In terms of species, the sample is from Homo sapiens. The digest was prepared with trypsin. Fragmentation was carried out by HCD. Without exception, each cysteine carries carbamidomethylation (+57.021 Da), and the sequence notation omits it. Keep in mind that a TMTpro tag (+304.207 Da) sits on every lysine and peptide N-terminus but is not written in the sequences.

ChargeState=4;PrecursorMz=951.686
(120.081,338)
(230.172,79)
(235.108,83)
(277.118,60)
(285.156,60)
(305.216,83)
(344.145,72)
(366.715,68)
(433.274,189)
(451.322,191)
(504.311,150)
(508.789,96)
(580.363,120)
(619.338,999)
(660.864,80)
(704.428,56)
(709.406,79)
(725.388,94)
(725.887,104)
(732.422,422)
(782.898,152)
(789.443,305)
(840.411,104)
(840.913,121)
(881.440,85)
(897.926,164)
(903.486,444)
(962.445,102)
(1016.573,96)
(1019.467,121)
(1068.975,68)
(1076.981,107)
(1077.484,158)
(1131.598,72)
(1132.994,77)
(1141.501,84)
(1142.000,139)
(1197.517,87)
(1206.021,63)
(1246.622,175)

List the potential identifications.
QADIGNLDDFEEDNEDDDENRVNQEEK
Probability: 0.99

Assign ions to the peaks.
451.322 [y1+ +K], 580.363 [y2+ +E], 709.406 [y3+ +E], 660.864 [y8++], 725.388 [y9++ +E], 782.898 [y10++ +D], 840.411 [y11++ +D], 897.926 [y12++ +D], 962.445 [y13++ +E], 1019.467 [y14++ +N], 1076.981 [y15++ +D], 1141.501 [y16++ +E], 1206.021 [y17++ +E], 433.274 [b1+ +Q], 504.311 [b2+ +A], 619.338 [b3+ +D], 732.422 [b4+ +I], 789.443 [b5+ +G], 903.486 [b6+ +N], 1016.573 [b7+ +L], 1131.598 [b8+ +D], 1246.622 [b9+ +D], 1132.994 [y16-NH3++], 1197.517 [y17-NH3++], 704.428 [a4+], 277.118 [internal FE], 285.156 [internal IGN], 344.145 [internal LDD], 120.081 [F immonium], 305.216 [cleaved tag], 725.887 [y9++ iso1], 840.913 [y11++ iso1], 1077.484 [y15++ iso1], 1142.000 [y16++ iso1]

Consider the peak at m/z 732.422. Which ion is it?
The ion at m/z 732.422 is b4+, corresponding to the first 4 residues (QADI), charge 1+.

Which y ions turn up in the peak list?
y1, y2, y3, y8, y9, y10, y11, y12, y13, y14, y15, y16 and y17.